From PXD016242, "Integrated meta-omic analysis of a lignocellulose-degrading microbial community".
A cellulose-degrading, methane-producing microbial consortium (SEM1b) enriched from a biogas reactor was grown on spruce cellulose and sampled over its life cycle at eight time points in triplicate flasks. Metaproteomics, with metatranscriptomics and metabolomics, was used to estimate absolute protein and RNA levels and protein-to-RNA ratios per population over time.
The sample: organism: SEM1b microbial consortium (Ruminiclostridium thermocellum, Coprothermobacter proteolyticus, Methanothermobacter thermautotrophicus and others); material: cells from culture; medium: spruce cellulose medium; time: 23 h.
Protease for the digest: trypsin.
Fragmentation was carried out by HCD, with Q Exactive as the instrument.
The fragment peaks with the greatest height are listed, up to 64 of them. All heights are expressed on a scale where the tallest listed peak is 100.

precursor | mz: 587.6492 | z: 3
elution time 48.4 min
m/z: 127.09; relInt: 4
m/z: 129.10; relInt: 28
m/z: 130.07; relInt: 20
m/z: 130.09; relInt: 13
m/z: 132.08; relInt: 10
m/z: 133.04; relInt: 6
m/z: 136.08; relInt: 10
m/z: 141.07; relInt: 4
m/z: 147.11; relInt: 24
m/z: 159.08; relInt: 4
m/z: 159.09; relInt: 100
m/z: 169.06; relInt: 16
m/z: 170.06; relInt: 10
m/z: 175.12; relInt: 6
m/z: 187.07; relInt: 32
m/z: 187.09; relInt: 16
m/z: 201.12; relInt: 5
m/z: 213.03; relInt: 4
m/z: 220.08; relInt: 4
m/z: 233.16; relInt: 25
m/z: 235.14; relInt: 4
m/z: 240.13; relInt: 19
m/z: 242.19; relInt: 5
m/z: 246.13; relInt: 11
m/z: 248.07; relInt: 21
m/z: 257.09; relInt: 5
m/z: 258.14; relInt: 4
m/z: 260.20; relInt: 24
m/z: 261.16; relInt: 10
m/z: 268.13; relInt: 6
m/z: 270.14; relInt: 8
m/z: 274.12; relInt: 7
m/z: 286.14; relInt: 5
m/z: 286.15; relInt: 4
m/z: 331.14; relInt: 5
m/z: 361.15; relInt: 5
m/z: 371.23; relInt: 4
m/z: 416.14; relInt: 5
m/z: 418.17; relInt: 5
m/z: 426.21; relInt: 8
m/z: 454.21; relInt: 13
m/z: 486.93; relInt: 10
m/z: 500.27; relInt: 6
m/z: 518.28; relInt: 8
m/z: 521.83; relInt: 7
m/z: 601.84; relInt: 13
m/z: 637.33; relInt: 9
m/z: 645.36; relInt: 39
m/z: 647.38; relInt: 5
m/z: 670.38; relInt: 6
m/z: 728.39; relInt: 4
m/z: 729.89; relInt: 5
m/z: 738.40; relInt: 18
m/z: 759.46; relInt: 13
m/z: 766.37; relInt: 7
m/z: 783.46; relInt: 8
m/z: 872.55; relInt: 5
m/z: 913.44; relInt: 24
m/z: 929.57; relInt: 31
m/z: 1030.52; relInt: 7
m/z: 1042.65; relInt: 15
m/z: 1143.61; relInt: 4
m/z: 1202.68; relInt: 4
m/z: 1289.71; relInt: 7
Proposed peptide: EGVWC(+57.02)SLGLLEKEIK
Certainty: high, 85%
Next best: EGVWC(+57.02)SLGLLKEEIK (very low, 10%)
Modified residues: carbamidomethylation on C5; Chemical formula: C79H129N19O24S; Monoisotopic mass: 1759.9179 Da; Precursor mass error: +4.5 ppm; Cleavages seen: 9 of 14; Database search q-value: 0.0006; Source protein: D-alanine--D-alanine ligase (ddl, A0A1H3EQL3); Measured neutral mass: 1759.926 Da; Residues whose order the peaks leave open: E1-G2, C5-S6, L10-E13
Ion assignments, taking the likeliest candidate:
y(1)	147.11
y(2)	260.20
y(6)	759.46
y(7)	872.55
y(8)	929.57
y(9)	1042.65
y(9)^2	521.83
y(11)	1289.71
y(11)^2	645.36
y(12)^2	738.40
b(2)	187.07
b(3)	286.14
y(1)-H2O	129.10
y(1)-NH3	130.09
y(2)-H2O	242.19
y(3)-H2O	371.23
y(12)-NH3^2	729.89
b(2)-H2O	169.06
b(3)-H2O	268.13
b(4)-H2O	454.21
a(2)	159.08
a(3)	258.14
internal-SL	201.12
internal-C(+57.02)S-CO	220.08
internal-C(+57.02)S	248.07
internal-VW	286.15
internal-C(+57.02)SL	361.15
internal-C(+57.02)SLG	418.17
internal-LEKE	500.27
imm C(cam)	133.04
imm W	159.09